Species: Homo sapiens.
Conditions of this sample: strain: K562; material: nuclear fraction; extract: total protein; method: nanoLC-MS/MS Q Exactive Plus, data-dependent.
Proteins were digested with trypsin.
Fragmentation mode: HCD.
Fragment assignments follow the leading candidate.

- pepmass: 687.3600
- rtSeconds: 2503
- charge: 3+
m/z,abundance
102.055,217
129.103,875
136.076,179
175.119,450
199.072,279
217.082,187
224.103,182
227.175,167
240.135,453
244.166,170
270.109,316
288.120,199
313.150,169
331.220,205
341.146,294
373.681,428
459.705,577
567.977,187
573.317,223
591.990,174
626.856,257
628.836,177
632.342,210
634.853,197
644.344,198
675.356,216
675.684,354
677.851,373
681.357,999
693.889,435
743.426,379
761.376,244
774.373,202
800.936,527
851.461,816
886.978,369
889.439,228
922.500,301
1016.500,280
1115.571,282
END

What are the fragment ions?
175.119 → y1
632.342 → y6
761.376 → y7
889.439 → y8
573.317 → y10++
693.889 → y12++
743.426 → y13++
800.936 → y14++
851.461 → y15++
886.978 → y16++
922.500 → y17++
644.344 → y18+++
217.082 → b2
288.120 → b3
628.836 → y11-NH3++
199.072 → b2-H2O
270.109 → b3-H2O
341.146 → b4-H2O
102.055 → a1
681.357 → precursor-H2O+++

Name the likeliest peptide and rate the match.
#1 ESAATDVLQKKQEAESAVR	99%